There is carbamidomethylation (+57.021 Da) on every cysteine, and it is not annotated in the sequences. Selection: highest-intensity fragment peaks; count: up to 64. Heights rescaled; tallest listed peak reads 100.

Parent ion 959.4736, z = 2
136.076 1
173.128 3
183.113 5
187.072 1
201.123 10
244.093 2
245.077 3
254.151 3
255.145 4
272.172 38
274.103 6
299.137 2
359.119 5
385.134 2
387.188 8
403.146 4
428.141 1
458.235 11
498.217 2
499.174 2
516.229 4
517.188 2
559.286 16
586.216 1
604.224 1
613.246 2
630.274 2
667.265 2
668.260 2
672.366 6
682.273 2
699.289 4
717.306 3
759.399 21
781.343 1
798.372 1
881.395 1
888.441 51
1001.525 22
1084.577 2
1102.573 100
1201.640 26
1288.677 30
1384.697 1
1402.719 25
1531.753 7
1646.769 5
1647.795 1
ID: LSADENSVTIESLTGEPR
ID confidence: secure
Error: -0.0 ppm | From protein: Heat shock protein Hsp20 (hsp20-4, A0A060HNB5) | Species: Nitrososphaera viennensis | Residues whose order the peaks leave open: L1-S2, A3-D4, G15-E16, P17-R18
Interpreted peaks:
y10+: 1102.573
y8+: 888.441
y2+: 272.172
y12+: 1288.677
y11+: 1201.640
y13+: 1402.719
y9+: 1001.525
y7+: 759.399
y5+: 559.286
y4+: 458.235
b2+: 201.123
b4+: 387.188
y14+: 1531.753
y6+: 672.366
int SAD: 274.103
int DEN: 359.119
b2-H2O+: 183.113
b16+: 1646.769
int SADE: 403.146
b5+: 516.229
y2-NH3+: 255.145
b7-H2O+: 699.289
b3-H2O+: 254.151
int DE: 245.077
a2+: 173.128
b7+: 717.306
b5-H2O+: 498.217
b6+: 630.274
b6-NH3+: 613.246
int EN: 244.093
y13-H2O+: 1384.697
int AD: 187.072

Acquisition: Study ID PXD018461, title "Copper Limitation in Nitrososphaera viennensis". The sample analysed here came from Nitrososphaera viennensis EN76. Sample conditions: strain: EN76; material: cells; treatment: copper limitation (TETA chelator); time: 13 days; extract: TRIzol protein extract. The proteins were cleaved with trypsin. The instrument used was Q Exactive Plus. Note that fragments of known charge are reported as if singly charged.